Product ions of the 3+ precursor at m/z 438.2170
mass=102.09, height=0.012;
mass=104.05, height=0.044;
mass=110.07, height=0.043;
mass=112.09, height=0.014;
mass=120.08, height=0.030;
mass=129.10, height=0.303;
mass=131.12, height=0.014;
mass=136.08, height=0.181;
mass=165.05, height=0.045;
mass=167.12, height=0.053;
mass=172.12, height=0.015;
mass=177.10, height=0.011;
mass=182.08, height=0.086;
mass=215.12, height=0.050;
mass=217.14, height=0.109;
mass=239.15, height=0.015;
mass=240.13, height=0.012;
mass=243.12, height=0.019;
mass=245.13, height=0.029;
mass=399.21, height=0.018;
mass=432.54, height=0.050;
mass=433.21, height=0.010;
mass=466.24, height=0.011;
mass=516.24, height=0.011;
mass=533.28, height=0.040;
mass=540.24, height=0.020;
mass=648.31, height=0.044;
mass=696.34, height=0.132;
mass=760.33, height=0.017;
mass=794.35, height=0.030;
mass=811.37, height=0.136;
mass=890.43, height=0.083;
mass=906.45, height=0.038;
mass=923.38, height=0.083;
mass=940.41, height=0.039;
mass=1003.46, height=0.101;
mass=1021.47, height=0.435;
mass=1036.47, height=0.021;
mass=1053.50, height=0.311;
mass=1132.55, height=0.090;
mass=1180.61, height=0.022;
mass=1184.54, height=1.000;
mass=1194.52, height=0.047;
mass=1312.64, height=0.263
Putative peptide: KMIEDRSRDY (very strong, 99%)
Modifications: none | Molecular formula: C54H89N17O19S | Explained intensity: 62% | Bonds covered: 7 of 9 | Protein: Cleavage stimulation factor subunit 3 (CSTF3, Q12996) | Location: 204-213 | Observed mass: 1311.629 Da | Residues whose order the peaks leave open: S7-D9
What each peak is: 104.05 imm(M); 112.09 imm(R-NH3); 136.08 imm(Y); 182.08 y1; 217.14 int(MI-CO); 243.12 b2-NH3; 245.13 int(MI); 432.54 precursor-NH3+++; 540.24 y4; 696.34 y5; 794.35 y6-NH3; 811.37 y6; 923.38 y7-NH3; 940.41 y7; 1036.47 y8-NH3; 1053.50 y8; 1184.54 y9; 1312.64 precursor

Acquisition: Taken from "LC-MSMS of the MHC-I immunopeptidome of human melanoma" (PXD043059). The biological material was derived from Homo sapiens. No protease was added before measurement. Which instrument? orbitrap.